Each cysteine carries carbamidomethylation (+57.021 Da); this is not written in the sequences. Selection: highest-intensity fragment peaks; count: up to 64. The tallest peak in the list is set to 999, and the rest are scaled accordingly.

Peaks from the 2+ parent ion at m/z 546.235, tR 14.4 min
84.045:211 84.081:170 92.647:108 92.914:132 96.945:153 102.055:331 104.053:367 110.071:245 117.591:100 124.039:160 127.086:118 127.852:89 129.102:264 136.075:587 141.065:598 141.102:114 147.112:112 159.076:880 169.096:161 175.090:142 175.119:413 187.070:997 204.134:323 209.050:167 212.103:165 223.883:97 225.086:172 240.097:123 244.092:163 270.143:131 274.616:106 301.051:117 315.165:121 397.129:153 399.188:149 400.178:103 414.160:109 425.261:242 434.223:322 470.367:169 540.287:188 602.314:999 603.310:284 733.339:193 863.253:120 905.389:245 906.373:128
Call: GEGDMPATEGK
Est. probability: 0.99
Next best: none in contention
Mods: none | Species: Nitrospira moscoviensis | Precursor neutral mass: 1090.455 Da
Ion assignments: 147.112 -> y1 +K, 204.134 -> y2 +G, 434.223 -> y4 +TE, 602.314 -> y6 +PA, 187.070 -> b2 +GE, 244.092 -> b3 +G, 129.102 -> y1-H2O, 315.165 -> y3-H2O, 159.076 -> a2, 270.143 -> int PAT, 399.188 -> int PATE, 84.045 -> E-H2O immonium, 84.081 -> K-NH3 immonium, 102.055 -> E immonium, 104.053 -> M immonium

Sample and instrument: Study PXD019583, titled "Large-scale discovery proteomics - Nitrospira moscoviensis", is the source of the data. Species: Nitrospira moscoviensis. Sample details: run type: fraction series; strain: M-1; genome: NZ_CP011801.1; material: cells; medium: NOB mineral salts medium with nitrite; setting: membrane bioreactor, steady state; extract: soluble protein fraction, high pH reversed-phase fractionated; fraction: high pH fraction 8. The digesting enzyme was trypsin. MS used: Q Exactive.